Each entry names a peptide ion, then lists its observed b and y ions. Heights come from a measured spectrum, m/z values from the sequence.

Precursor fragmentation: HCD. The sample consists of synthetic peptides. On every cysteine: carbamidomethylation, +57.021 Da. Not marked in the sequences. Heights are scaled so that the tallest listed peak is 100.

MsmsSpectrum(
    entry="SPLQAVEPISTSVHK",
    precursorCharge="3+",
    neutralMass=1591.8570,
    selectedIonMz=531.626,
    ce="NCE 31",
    mz=[147.113, 185.092, 284.172, 286.164, 298.176, 329.680, 383.240, 386.222, 426.235, 434.748, 470.272, 497.272, 571.320, 584.322, 596.340, 658.352, 725.383, 753.420, 771.436, 822.436, 868.489, 935.520, 997.531, 1167.637],
    rel=[4.0, 9.0, 20.0, 2.0, 8.0, 6.0, 3.0, 1.0, 12.0, 28.0, 10.0, 23.0, 15.0, 2.0, 23.0, 100.0, 73.0, 2.0, 14.0, 7.0, 33.0, 2.0, 4.0, 3.0],
    ann=["y1", "b2", "y2", "y5++", "b3", "y6++", "y3", "y7++", "b4", "y8++", "y4", "b5", "y5", "y11++", "b6", "y6", "b7", "y14++", "y7", "b8", "y8", "b9", "y9", "y11"]
)

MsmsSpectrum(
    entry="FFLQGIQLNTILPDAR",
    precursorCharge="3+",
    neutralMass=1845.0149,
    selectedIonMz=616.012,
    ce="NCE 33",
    mz=[175.119, 229.622, 246.156, 295.144, 408.228, 458.236, 571.320, 593.308, 684.404, 785.452, 834.451, 899.495],
    rel=[39.7, 17.7, 100.0, 42.3, 11.1, 63.5, 61.8, 12.2, 36.2, 20.4, 9.3, 20.0],
    ann=["y1", "y4++", "y2", "b2", "b3", "y4", "y5", "b5", "y6", "y7", "b7", "y8"]
)

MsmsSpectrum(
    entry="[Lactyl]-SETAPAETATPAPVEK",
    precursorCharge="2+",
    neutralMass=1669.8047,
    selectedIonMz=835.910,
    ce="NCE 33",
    mz=[147.113, 160.060, 276.155, 289.103, 390.151, 461.188, 472.277, 605.819, 640.366, 741.414, 812.451, 913.499, 1042.542, 1113.579, 1210.631],
    rel=[21.4, 4.3, 10.4, 23.1, 24.2, 8.8, 64.8, 10.5, 87.8, 27.6, 11.2, 17.7, 14.6, 12.4, 100.0],
    ann=["y1", "b1", "y2", "b2", "b3", "b4", "y4", "y12++", "y6", "y7", "y8", "y9", "y10", "y11", "y12"]
)

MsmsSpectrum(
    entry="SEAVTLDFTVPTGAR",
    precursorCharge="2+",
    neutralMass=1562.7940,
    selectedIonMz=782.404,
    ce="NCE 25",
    mz=[175.119, 217.082, 288.119, 303.178, 387.187, 404.225, 488.235, 501.278, 589.314, 600.346, 601.319, 638.848, 674.367, 701.394, 716.346, 848.462, 863.415, 963.489, 1063.531, 1076.573, 1177.621, 1276.690, 1347.727],
    rel=[4.0, 20.0, 70.0, 2.0, 27.0, 2.0, 16.0, 98.0, 3.0, 25.0, 9.0, 2.0, 2.0, 38.0, 8.0, 41.0, 4.0, 89.0, 3.0, 50.0, 100.0, 10.0, 6.0],
    ann=["y1", "b2", "b3", "y3", "b4", "y4", "b5", "y5", "y11++", "y6", "b6", "y12++", "y13++", "y7", "b7", "y8", "b8", "y9", "b10", "y10", "y11", "y12", "y13"]
)

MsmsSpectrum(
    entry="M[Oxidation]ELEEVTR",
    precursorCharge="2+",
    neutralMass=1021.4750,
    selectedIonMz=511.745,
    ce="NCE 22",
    mz=[175.119, 276.167, 277.085, 373.706, 375.235, 390.169, 504.278, 519.212, 633.320, 648.255, 746.404, 875.447],
    rel=[8.0, 19.0, 60.0, 5.0, 22.0, 47.0, 39.0, 12.0, 93.0, 6.0, 100.0, 15.0],
    ann=["y1", "y2", "b2", "y6++", "y3", "b3", "y4", "b4", "y5", "b5", "y6", "y7"]
)